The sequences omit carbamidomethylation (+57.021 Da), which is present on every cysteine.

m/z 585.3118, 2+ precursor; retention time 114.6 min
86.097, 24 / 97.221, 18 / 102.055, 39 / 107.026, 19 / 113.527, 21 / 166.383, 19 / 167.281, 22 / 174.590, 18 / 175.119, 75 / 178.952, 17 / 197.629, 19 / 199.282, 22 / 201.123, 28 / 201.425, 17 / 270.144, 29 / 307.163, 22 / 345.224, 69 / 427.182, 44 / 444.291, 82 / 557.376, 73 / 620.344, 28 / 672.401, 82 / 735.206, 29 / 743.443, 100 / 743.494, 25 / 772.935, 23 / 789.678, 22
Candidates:
  (-17.03)-QSVEADIVGLR [0.99]
Calculated mass: 1168.6088 Da | Share of listed intensity explained: 63% | Backbone bonds with an ion: 6 of 10 | Protein's organism: Sparus aurata | Precursor neutral mass: 1168.609 Da
Labelled peaks:
86.097, 24 immonium L/I / 97.221, 18 none / 102.055, 39 immonium E / 107.026, 19 none / 113.527, 21 none / 166.383, 19 none / 167.281, 22 none / 174.590, 18 none / 175.119, 75 y1 / 178.952, 17 none / 197.629, 19 none / 199.282, 22 none / 201.123, 28 none / 201.425, 17 none / 270.144, 29 a3 / 307.163, 22 none / 345.224, 69 y3 / 427.182, 44 b4 / 444.291, 82 y4 / 557.376, 73 y5 / 620.344, 28 none / 672.401, 82 y6 / 735.206, 29 none / 743.443, 100 y7 / 743.494, 25 none / 772.935, 23 none / 789.678, 22 none

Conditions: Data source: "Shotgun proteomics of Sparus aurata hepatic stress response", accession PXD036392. Sample from Sparus aurata. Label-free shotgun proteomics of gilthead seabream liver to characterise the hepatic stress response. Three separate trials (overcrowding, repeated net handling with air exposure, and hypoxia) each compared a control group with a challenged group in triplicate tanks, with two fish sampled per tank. The sample: material: liver; trial: overcrowding; time: 54 days. Digestion was done with trypsin. Instrument for these spectra: Q Exactive.